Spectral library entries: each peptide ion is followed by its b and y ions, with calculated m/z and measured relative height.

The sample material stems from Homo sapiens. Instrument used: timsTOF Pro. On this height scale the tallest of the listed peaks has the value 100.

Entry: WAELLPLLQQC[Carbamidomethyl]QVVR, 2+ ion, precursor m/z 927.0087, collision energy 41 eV
258.124:30.6 b2; 274.187:19.4 y2; 373.256:18.3 y3; 387.166:63.4 b3; 500.250:100.0 b4
501.314:11.3 y4; 613.334:53.2 b5; 661.345:18.7 y5; 710.387:21.1 b6; 789.404:24.3 y6
823.471:17.6 b7; 917.462:39.8 y7; 936.555:4.6 b8; 1030.546:18.7 y8; 1064.614:13.4 b9
1143.630:13.7 y9; 1192.672:3.9 b10; 1240.683:45.1 y10; 1352.703:14.1 b11; 1353.767:19.7 y11

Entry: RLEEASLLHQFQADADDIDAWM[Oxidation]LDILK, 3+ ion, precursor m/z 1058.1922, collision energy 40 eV
373.281:64.9 y3; 525.291:67.5 b9^2; 589.320:52.0 b10^2; 601.392:27.3 y5; 662.854:87.0 b11^2
726.883:97.4 b12^2; 762.402:92.2 b13^2; 767.877:68.8 y13^2; 819.915:100.0 b14^2; 912.515:40.3 b8
1005.544:50.6 y8; 1027.003:74.0 b18^2; 1049.574:48.0 b9; 1062.501:70.1 y18^2; 1084.516:85.7 b19^2
1120.571:58.4 y9; 1131.031:76.6 y19^2; 1387.671:13.0 y24^2

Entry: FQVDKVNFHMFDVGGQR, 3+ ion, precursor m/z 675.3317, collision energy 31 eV
276.134:100.0 b2; 375.203:25.9 b3; 416.222:23.9 b7^2; 417.220:17.4 y4; 516.289:45.0 y5
523.745:40.3 y9^2; 558.285:26.3 b9^2; 597.280:26.3 y10^2; 618.325:13.3 b5; 623.805:21.2 b10^2
631.316:33.4 y6; 654.301:38.9 y11^2; 697.340:16.4 b11^2; 703.835:36.5 y12^2; 717.393:8.5 b6
754.853:31.1 b12^2; 767.883:43.3 y13^2; 778.384:54.6 y7; 804.387:24.6 b13^2; 825.396:23.9 y14^2
831.436:7.2 b7; 874.930:41.7 y15^2; 909.425:39.6 y8; 938.960:11.3 y16^2; 978.504:10.9 b8
1046.484:12.6 y9; 1193.552:7.8 y10; 1307.595:25.2 y11; 1406.663:4.1 y12

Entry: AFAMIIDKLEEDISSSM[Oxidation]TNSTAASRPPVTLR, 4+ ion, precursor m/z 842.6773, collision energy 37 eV
219.113:20.6 b2; 288.203:5.7 y2; 290.150:100.0 b3; 389.251:23.7 y3; 421.190:66.0 b4
463.283:25.8 y8^2; 498.801:27.8 y9^2; 534.274:27.3 b5; 534.320:31.4 y10^2; 566.807:28.9 b10^2
584.844:36.6 y11^2; 628.359:42.3 y12^2; 631.328:21.7 b11^2; 647.359:24.7 b6; 682.425:5.2 y6
685.381:62.9 y13^2; 688.842:42.8 b12^2; 735.905:39.7 y14^2; 762.385:35.1 b7; 788.900:27.8 b14^2
809.422:26.8 y15^2; 832.416:27.3 b15^2; 852.939:21.7 y16^2; 890.480:29.9 b8; 896.455:34.5 y17^2
939.971:85.5 y18^2; 996.513:39.7 y19^2; 1003.565:17.0 b9; 1054.026:30.9 y20^2; 1118.547:44.3 y21^2
1132.607:20.1 b10; 1151.035:28.9 b21^2; 1183.069:31.4 y22^2; 1239.611:21.7 y23^2; 1376.677:22.7 b12
1489.761:5.2 b13

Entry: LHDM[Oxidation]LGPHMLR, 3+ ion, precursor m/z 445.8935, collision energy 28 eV
251.150:28.3 b2; 278.655:6.6 y4^2; 288.203:40.1 y2; 327.181:61.9 y5^2; 355.692:51.3 y6^2
412.234:34.9 y7^2; 419.243:100.0 y3; 459.219:47.4 b8^2; 513.213:34.9 b4; 543.265:39.5 y9^2
556.302:92.1 y4; 581.281:42.1 b10^2; 611.795:35.5 y10^2; 653.355:31.6 y5; 710.377:38.8 y6
823.461:15.1 y7

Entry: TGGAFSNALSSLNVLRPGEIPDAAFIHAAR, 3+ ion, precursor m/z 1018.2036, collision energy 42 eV
216.098:55.9 b3; 287.135:23.4 b4; 428.743:99.1 y8^2; 434.203:91.0 b5; 454.252:64.8 y4
521.235:27.0 b6; 534.783:47.8 y10^2; 635.278:100.0 b7; 706.315:79.3 b8; 714.405:18.9 y6
732.883:64.8 y14^2; 785.442:39.6 y7; 794.926:34.2 b16^2; 810.934:91.0 y15^2; 819.400:73.9 b9
856.479:54.1 y8; 867.476:51.4 y16^2; 906.432:20.7 b10; 917.010:85.6 y17^2; 974.032:74.8 y18^2
993.026:54.1 b20^2; 993.464:49.6 b11; 1030.574:50.4 y19^2; 1068.558:35.1 y10; 1074.090:95.5 y20^2
1106.548:32.4 b12; 1117.606:49.6 y21^2; 1134.585:9.0 b23^2; 1174.148:85.6 y22^2; 1181.643:9.9 y11
1209.666:9.0 y23^2; 1220.591:18.9 b13; 1266.688:100.0 y24^2; 1310.204:52.2 y25^2; 1310.685:48.7 y12
1383.738:50.4 y26^2; 1464.759:39.6 y14; 1588.844:36.0 b16

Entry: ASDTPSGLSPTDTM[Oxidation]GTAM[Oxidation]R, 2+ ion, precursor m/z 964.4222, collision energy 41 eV
274.103:12.3 b3; 322.154:43.1 y2; 375.151:46.9 b4; 393.191:53.1 y3; 472.204:36.9 b5
551.261:44.6 y5; 559.236:34.6 b6; 616.257:79.2 b7; 698.296:38.5 y6; 729.341:100.0 b8
799.344:36.9 y7; 816.373:77.7 b9; 914.371:47.7 y8; 1015.418:38.5 y9; 1112.471:46.1 y10
1129.501:25.4 b12; 1199.503:44.6 y11; 1230.548:36.2 b13; 1369.609:23.1 y13; 1377.584:9.2 b14
1456.641:16.9 y14; 1553.693:18.5 y15

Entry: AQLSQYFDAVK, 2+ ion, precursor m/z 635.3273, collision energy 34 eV
200.103:68.3 b2; 313.187:100.0 b3; 317.218:36.5 y3; 400.219:51.7 b4; 432.245:46.9 y4
528.278:37.9 b5; 579.314:30.3 y5; 691.341:32.4 b6; 742.377:48.3 y6; 838.409:35.9 b7
870.436:31.7 y7; 957.468:68.3 y8; 1070.552:56.5 y9; 1198.610:7.6 y10

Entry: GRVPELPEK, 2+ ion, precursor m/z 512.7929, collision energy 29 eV
214.130:22.8 b2; 276.155:19.9 y2; 313.198:12.0 b3; 373.208:100.0 y3; 410.251:16.3 b4
486.292:63.8 y4; 539.294:79.3 b5; 615.335:15.2 y5; 652.378:90.6 b6; 712.388:26.1 y6
811.456:18.5 y7; 878.473:30.4 b8

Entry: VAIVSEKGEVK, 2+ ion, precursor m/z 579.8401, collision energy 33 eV
246.181:58.6 y2; 284.197:55.7 b3; 375.224:26.4 y3; 383.265:31.4 b4; 432.245:55.7 y4
470.297:34.3 b5; 560.340:51.4 y5; 689.383:39.3 y6; 776.415:100.0 y7; 784.456:8.6 b8
875.483:85.7 y8; 913.499:60.7 b9; 988.567:34.3 y9; 1012.567:27.9 b10; 1059.604:7.9 y10

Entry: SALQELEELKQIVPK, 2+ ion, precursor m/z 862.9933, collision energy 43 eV
244.166:100.0 y2; 272.160:38.9 b3; 343.234:71.8 y3; 400.219:74.8 b4; 456.318:9.2 y4
529.262:61.1 b5; 584.377:41.2 y5; 642.346:63.4 b6; 712.472:31.3 y6; 771.388:41.2 b7
825.556:17.6 y7; 900.431:23.7 b8; 954.598:15.3 y8; 1013.515:55.0 b9; 1083.641:36.6 y9
1141.610:18.3 b10; 1196.725:48.9 y10; 1269.668:22.9 b11; 1325.767:38.2 y11; 1481.821:61.1 b13

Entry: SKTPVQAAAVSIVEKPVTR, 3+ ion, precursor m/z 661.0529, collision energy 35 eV
216.134:33.2 b2; 236.648:8.9 y4^2; 276.167:20.4 y2; 317.182:22.1 b3; 365.216:29.6 y6^2
375.235:34.3 y3; 392.222:27.9 b8^2; 414.751:39.6 y7^2; 427.740:17.5 b9^2; 471.293:13.6 y8^2
472.288:100.0 y4; 513.303:15.0 b5; 514.809:53.6 y9^2; 520.790:20.0 b11^2; 599.861:22.1 y11^2
600.383:45.0 y5; 635.380:27.9 y12^2; 641.362:31.1 b6; 670.898:35.7 y13^2; 712.399:13.2 b7
729.425:34.6 y6; 734.928:89.3 y14^2; 755.435:22.9 b15^2; 783.436:16.1 b8; 784.462:4.3 y15^2
828.494:43.2 y7; 832.988:28.2 y16^2; 853.496:15.0 b17^2; 854.473:15.4 b9; 883.512:22.1 y17^2
941.578:26.8 y8; 947.560:12.9 y18^2; 953.541:10.4 b10; 1028.610:19.6 y9; 1040.573:22.5 b11
1127.678:18.2 y10; 1153.658:3.9 b12; 1198.715:28.6 y11; 1269.753:18.9 y12; 1340.790:8.9 y13
1381.769:24.6 b14; 1468.848:12.5 y14

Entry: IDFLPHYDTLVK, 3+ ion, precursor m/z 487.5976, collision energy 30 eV
246.181:78.7 y2; 359.265:86.9 y3; 376.187:22.9 b3; 438.235:55.8 y7^2; 460.313:58.2 y4
486.761:100.0 y8^2; 543.303:40.2 y9^2; 551.764:50.0 b9^2; 575.340:58.2 y5; 586.324:34.4 b5
674.351:37.7 y11^2; 738.403:62.3 y6; 875.462:30.3 y7; 886.446:19.7 b7; 972.515:32.8 y8
1001.473:26.2 b8; 1102.520:9.8 b9

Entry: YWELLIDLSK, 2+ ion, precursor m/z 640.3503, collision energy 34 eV
234.145:53.3 y2; 347.229:38.5 y3; 350.150:60.9 b2; 462.256:22.5 y4; 479.193:72.2 b3
575.340:58.6 y5; 592.277:42.0 b4; 688.424:73.4 y6; 705.361:11.8 b5; 801.508:100.0 y7
818.445:36.1 b6; 930.551:87.6 y8; 933.472:16.6 b7; 1116.630:5.9 y9